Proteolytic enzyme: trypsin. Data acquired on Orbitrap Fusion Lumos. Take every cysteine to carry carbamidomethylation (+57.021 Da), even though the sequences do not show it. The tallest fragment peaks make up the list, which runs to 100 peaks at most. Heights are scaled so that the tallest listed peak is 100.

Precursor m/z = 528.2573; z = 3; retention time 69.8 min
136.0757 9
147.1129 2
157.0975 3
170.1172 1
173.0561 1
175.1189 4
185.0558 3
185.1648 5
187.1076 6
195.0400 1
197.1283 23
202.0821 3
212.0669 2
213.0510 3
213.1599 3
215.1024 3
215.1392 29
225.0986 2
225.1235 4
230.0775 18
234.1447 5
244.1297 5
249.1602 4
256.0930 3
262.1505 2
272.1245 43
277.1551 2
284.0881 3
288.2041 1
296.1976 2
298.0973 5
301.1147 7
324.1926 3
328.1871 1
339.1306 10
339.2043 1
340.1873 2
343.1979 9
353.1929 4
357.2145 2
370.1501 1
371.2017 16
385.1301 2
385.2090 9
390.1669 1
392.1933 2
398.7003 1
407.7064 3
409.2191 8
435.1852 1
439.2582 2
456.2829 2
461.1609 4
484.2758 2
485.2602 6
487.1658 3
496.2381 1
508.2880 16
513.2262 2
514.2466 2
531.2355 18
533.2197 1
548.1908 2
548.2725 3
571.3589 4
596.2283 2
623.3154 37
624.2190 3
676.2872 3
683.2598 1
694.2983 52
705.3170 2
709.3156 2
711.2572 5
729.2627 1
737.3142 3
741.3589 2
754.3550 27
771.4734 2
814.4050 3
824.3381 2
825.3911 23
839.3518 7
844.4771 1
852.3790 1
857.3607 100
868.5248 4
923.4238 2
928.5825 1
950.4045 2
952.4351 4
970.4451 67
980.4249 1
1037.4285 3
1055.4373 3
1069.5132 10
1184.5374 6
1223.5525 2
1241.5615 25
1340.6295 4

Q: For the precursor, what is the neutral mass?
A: M = (m/z − 1.00728) × 3 = 1581.750 Da.

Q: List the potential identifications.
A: EIVGDVLYYCHSK
Posterior probability: 99%

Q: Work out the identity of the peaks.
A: 147.1129 (y1 +K), 234.1447 (y2 +S), 371.2017 (y3 +H), 531.2355 (y4 +C), 694.2983 (y5 +Y), 857.3607 (y6 +Y), 970.4451 (y7 +L), 1069.5132 (y8 +V), 1184.5374 (y9 +D), 1241.5615 (y10 +G), 1340.6295 (y11 +V), 514.2466 (b5), 353.1929 (y3-18), 513.2262 (y4-18), 676.2872 (y5-18), 839.3518 (y6-18), 952.4351 (y7-18), 1223.5525 (y10-18), 225.1235 (b2-18), 324.1926 (b3-18), 496.2381 (b5-18), 215.1392 (a2), 157.0975 (int VG), 173.0561 (int GD), 185.1648 (int IV-28), 187.1076 (int DV-28), 213.1599 (int IV), 215.1024 (int DV), 225.0986 (int HS), 249.1602 (int LY-28), 272.1245 (int VGD), 277.1551 (int LY), 298.0973 (int CH), 328.1871 (int DVL), 385.1301 (int CHS), 385.2090 (int IVGD), 461.1609 (int YCH), 487.1658 (int YYC), 548.1908 (int YCHS), 624.2190 (int YYCH), 136.0757 (immonium Y)